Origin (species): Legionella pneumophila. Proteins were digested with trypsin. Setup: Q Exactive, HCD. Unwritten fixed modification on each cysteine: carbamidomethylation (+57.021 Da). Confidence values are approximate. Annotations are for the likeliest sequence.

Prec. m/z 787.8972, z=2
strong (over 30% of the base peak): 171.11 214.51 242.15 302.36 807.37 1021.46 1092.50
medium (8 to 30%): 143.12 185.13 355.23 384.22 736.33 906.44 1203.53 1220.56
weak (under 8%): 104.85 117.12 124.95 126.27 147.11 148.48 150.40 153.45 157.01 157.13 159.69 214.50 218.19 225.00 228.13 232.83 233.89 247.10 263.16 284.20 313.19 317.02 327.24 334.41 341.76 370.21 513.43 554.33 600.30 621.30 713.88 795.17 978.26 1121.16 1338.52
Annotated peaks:
* 147.11 = y1+ +K
* 621.30 = y5+
* 736.33 = y6+ +D
* 807.37 = y7+ +A
* 906.44 = y8+ +V
* 1021.46 = y9+ +D
* 1092.50 = y10+ +A
* 1220.56 = y11+ +Q
* 171.11 = b2+ +AV
* 242.15 = b3+ +A
* 355.23 = b4+ +L
* 554.33 = b6+ +QA
* 1203.53 = y11-NH3+
* 143.12 = a2+
* 327.24 = a4+
* 157.13 = internal AL-CO
* 185.13 = internal AL
* 284.20 = internal VAL
* 313.19 = internal ALQ
* 384.22 = internal ALQA
Match: AVALQADVADCQSVK
Match confidence: 99%
Molecular formula: C65H111N19O24S
Precursor error: +1.8 ppm
Cleavages seen: 10 of 14
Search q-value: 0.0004
Protein: Enoyl-[acyl-carrier-protein] reductase FabL (fabL, A0AAN5Q458)
Residues: 60-74
Taxon: Legionella pneumophila
Measured neutral mass: 1573.780 Da